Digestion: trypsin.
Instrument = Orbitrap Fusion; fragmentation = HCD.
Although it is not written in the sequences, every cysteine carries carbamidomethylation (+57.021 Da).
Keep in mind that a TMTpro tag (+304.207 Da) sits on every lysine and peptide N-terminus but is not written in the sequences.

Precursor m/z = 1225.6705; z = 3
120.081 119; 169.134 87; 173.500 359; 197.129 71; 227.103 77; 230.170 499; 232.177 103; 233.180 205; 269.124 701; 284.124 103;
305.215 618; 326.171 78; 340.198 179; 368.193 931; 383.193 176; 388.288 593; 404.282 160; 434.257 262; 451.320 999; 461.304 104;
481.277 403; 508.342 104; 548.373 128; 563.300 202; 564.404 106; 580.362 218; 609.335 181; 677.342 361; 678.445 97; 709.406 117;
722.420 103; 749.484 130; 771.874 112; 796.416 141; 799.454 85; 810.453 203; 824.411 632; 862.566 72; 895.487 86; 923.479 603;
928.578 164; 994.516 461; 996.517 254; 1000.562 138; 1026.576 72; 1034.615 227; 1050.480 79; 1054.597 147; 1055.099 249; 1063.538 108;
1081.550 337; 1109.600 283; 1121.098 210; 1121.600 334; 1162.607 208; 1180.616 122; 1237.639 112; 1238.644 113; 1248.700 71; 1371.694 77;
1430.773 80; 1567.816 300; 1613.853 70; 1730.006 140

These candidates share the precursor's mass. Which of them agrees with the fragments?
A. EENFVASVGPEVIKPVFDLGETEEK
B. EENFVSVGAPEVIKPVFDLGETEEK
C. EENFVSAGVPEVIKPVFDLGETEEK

A.

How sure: near certain, 99%
Peaks accounted for: F immonium (120.08); internal-PV-CO (169.13); internal-PV (197.13); internal-PE (227.10); internal-GPE (284.12); cleaved tag (305.22); internal-PEV (326.17); internal-VGPE (383.19); b(1) (434.26); y(1) (451.32); b(2) (563.30); y(2) (580.36); b(3) (677.34); y(3) (709.41); a(4) (796.42); y(4) (810.45); b(4) (824.41); a(5) (895.49); b(5) (923.48); b(6) (994.52); y(6) (996.52); y(12)++ (1000.56); b(14)++ (1054.60); b(14)++ isotope (1055.10); b(7)-H2O (1063.54); b(7) (1081.55); y(7) (1109.60); b(8)-H2O (1162.61); b(8) (1180.62); b(9) (1237.64); b(9) isotope (1238.64); y(9) (1371.69); y(11) (1567.82)